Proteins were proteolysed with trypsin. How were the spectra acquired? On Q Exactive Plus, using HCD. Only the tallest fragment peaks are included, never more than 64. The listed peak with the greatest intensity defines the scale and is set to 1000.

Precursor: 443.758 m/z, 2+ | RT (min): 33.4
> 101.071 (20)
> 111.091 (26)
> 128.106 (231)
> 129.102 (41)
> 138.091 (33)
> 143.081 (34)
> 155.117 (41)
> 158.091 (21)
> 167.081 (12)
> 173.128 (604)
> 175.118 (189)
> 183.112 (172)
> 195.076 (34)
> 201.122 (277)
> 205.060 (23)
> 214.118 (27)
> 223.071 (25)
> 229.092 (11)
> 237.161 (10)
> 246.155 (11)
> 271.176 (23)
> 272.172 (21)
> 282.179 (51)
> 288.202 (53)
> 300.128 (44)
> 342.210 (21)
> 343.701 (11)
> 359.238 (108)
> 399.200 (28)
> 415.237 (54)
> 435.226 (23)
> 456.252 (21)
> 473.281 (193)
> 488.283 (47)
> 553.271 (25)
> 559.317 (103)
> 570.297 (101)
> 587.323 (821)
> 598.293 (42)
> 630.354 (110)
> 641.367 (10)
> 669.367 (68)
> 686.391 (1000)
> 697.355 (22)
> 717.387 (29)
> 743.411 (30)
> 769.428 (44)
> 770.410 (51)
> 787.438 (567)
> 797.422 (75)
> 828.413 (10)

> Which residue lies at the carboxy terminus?
Residue: arginine (R).

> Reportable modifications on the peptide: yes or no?
Modifications to report: none.

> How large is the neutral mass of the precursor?
885.501 Da = 2 × (m/z − 1.00728).

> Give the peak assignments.
175.118 [y1 +R]; 288.202 [y2 +I]; 359.238 [y3 +A]; 473.281 [y4 +N]; 587.323 [y5 +N]; 686.391 [y6 +V]; 343.701 [y6++]; 787.438 [y7 +T]; 201.122 [b2 +VT]; 158.091 [y1-NH3]; 271.176 [y2-NH3]; 342.210 [y3-NH3]; 456.252 [y4-NH3]; 570.297 [y5-NH3]; 669.367 [y6-NH3]; 769.428 [y7-H2O]; 770.410 [y7-NH3]; 183.112 [b2-H2O]; 282.179 [b3-H2O]; 173.128 [a2]; 214.118 [int. VN]; 229.092 [int. NN]; 300.128 [int. NNA]; 399.200 [int. VNNA]

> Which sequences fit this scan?
VTVNNAIR
Confidence: almost certain
Runners-up: none found

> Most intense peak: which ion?
You are looking at y6 at m/z 686.391, which corresponds to the last 6 residues (VNNAIR), charge 1+.